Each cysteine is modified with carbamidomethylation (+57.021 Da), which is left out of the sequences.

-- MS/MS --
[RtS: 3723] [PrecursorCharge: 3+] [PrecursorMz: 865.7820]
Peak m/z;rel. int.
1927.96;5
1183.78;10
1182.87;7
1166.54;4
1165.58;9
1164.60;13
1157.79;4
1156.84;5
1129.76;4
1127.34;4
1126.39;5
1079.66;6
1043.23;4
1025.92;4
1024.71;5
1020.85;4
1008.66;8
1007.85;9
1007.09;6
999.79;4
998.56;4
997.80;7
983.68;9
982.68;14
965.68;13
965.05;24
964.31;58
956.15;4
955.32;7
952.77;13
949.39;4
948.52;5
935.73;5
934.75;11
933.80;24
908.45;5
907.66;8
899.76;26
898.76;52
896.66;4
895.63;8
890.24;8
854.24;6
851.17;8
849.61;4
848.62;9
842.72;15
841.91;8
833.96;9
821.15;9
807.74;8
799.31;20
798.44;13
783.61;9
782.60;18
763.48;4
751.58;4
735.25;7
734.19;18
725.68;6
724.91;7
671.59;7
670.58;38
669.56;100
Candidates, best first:
- LPYTMCLDGISNTFSLIPQVLGR (probable, 90%)
Molecular formula: C116H187N29O34S2 | Calculated monoisotopic mass: 2594.3237 Da | Precursor mass error: +0.2 ppm | Share of listed intensity explained: 56% | Bond coverage: 8 of 22 | Precursor neutral mass: 2594.324 Da
Matched peaks: y6+ 669.56; y6+ M+1 670.58; b13-H2O++ 724.91; b13++ 734.19; y7+ 782.60; y7+ M+1 783.61; b14-H2O++ 798.44; b14++ 807.74; b15-H2O++ 841.91; y8+ 895.63; y8+ M+1 896.66; b16-H2O++ 898.76; b16++ 907.66; b17++ 964.31; y9-NH3+ 965.68; y9+ 982.68; y9+ M+1 983.68; b20++ 1126.39; y10+ 1129.76; b10+ 1164.60; b10+ M+1 1165.58; b21++ 1182.87

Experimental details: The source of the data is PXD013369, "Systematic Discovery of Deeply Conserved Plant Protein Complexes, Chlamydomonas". The sample was prepared from Chlamydomonas reinhardtii. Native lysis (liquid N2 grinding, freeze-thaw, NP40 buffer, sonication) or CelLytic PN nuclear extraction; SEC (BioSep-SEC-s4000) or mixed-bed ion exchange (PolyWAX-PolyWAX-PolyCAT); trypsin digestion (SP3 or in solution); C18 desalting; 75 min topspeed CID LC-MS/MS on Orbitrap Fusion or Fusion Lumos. Experimental condition: run type: fraction series; material: whole cells; fraction: 50. Enzyme: trypsin. The peptide ions were fragmented by CID. MS2 resolution: low (0.5 m/z tolerance).